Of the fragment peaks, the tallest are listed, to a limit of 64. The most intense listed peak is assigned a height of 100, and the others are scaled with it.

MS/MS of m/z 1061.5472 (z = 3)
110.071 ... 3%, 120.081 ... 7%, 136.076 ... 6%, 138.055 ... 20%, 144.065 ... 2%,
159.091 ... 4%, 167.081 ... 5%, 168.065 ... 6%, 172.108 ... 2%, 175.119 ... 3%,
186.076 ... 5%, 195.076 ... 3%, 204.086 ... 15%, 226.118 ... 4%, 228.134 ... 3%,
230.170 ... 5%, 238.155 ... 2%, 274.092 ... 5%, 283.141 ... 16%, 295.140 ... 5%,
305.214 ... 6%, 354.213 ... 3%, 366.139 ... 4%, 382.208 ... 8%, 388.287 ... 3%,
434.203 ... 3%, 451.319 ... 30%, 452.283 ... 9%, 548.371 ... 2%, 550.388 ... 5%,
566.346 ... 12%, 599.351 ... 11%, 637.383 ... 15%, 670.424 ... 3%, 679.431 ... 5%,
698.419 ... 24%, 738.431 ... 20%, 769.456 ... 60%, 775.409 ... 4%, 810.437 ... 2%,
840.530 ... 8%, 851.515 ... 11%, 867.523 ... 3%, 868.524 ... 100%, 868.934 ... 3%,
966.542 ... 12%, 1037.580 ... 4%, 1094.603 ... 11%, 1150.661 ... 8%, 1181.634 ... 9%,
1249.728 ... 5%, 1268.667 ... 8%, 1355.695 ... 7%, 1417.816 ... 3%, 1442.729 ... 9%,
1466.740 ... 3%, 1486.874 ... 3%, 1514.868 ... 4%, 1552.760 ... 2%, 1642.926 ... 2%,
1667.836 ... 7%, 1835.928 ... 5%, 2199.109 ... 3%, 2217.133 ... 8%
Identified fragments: {"451.319": "y1 +K[TMTpro]", "566.346": "y2 +D", "637.383": "y3 +A", "738.431": "y4 +T", "851.515": "y5 +L", "966.542": "y6 +D", "1037.580": "y7 +A", "1094.603": "y8 +G", "1181.634": "y9 +S", "1268.667": "y10 +S", "1355.695": "y11 +S", "1442.729": "y12 +S", "1667.836": "y14 +PQ", "452.283": "b1 +[TMTpro]-F", "599.351": "b2 +F", "698.419": "b3 +V", "769.456": "b4 +A", "868.524": "b5 +V", "1150.661": "b8 +PGQ", "1249.728": "b9 +V", "868.934": "y15-H3PO4++", "1835.928": "y16-H3PO4", "1417.816": "b11-H3PO4", "1514.868": "b12-H3PO4", "1642.926": "b13-H3PO4", "670.424": "a3", "840.530": "a5", "226.118": "int. PQ", "228.134": "int. QV", "283.141": "int. PGQ", "382.208": "int. VPGQ", "120.081": "F immonium", "305.214": "intact tag"}
What it could be:
1. [TMTpro]-FFVAVPGQVVS[Phospho]PQSSSSGADLTADK[TMTpro]: 0.99
Chemical formula: C126[13C]14H223N30[15N]4O47P
Calculated monoisotopic mass: 3181.6194 Da
Bond coverage: 20 of 24
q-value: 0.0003
Protein match: C-Jun-amino-terminal kinase-interacting protein 4 (Spag9, A0A0G2K6E8)
Position in protein: 1245-1269
Stretches of unproven order: P6-Q8, V10-S11, P12-Q13

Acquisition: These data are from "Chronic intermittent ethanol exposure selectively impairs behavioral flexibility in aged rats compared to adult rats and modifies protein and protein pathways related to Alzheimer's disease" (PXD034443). The sample comes from Rattus norvegicus. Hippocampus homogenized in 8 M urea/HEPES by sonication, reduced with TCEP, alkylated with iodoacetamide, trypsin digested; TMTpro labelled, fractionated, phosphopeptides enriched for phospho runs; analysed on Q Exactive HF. Protease for the digest: trypsin. The spectra were recorded on Q Exactive HF.